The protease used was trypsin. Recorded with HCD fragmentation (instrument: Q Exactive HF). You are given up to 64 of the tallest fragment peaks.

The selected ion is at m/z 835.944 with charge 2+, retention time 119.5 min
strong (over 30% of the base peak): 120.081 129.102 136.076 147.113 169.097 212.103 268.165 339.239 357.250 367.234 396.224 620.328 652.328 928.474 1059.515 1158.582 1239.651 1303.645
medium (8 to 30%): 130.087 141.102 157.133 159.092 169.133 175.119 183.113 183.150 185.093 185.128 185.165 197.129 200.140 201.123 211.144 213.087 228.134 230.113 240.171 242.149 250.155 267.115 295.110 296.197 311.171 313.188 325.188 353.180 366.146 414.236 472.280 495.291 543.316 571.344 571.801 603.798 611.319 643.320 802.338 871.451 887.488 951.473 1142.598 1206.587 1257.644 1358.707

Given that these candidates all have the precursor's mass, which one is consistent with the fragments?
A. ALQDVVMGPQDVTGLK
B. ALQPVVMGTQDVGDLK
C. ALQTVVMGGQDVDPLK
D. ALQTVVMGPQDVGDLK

C, peptide ALQTVVMGGQDVDPLK. Compare the matched b and y ions: 4 for A, 5 for B, 13 for C and 11 for D.

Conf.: almost certain, 99%
Peaks accounted for:
1239.651,y12-H2O
357.250,y3
620.328,y12-H2O(2+)
1158.582,y11
396.224,b4-H2O
928.474,y9
339.239,y3-H2O
1059.515,y10
147.113,y1
129.102,y1-H2O
495.291,b5-H2O
185.128,b2
157.133,a2
472.280,y4
313.188,b3
130.087,y1-NH3
1257.644,y12
414.236,b4
1358.707,y13
871.451,y8
571.344,y5